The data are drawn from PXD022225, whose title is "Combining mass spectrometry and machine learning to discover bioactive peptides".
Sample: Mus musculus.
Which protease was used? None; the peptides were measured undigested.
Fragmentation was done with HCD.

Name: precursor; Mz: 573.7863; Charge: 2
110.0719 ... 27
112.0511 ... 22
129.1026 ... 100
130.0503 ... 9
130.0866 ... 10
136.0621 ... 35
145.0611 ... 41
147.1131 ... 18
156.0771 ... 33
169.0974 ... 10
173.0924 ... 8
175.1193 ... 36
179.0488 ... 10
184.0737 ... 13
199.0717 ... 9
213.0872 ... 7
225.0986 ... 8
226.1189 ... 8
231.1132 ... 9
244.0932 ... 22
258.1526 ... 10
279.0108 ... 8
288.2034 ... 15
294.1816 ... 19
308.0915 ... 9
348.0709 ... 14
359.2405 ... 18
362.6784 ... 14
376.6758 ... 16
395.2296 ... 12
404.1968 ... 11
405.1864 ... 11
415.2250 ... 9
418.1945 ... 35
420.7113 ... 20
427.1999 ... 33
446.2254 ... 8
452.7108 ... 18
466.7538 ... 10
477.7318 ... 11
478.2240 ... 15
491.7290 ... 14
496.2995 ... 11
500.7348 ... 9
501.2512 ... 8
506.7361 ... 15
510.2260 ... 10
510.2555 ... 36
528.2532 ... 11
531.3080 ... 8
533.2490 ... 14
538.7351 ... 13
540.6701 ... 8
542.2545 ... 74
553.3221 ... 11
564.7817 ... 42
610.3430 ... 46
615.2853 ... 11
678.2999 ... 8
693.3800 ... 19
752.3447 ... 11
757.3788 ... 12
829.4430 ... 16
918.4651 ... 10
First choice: GRGGAESHTFK
Conf.: high, 99%
Modified residues: none
Calculated mass: 1145.5578 Da
Error: +0.2 ppm
Bond coverage: 5 of 10
Precursor neutral mass: 1145.558 Da
Identified fragments: {"110.0719": "H immonium", "129.1026": "y1-H2O", "130.0866": "y1-NH3", "147.1131": "y1", "294.1816": "y2", "376.6758": "b8++", "395.2296": "y3", "418.1945": "b9-H2O++", "427.1999": "b9++", "491.7290": "b10-H2O++", "500.7348": "b10++", "528.2532": "b6", "564.7817": "parent-H2O++", "615.2853": "b7", "752.3447": "b8"}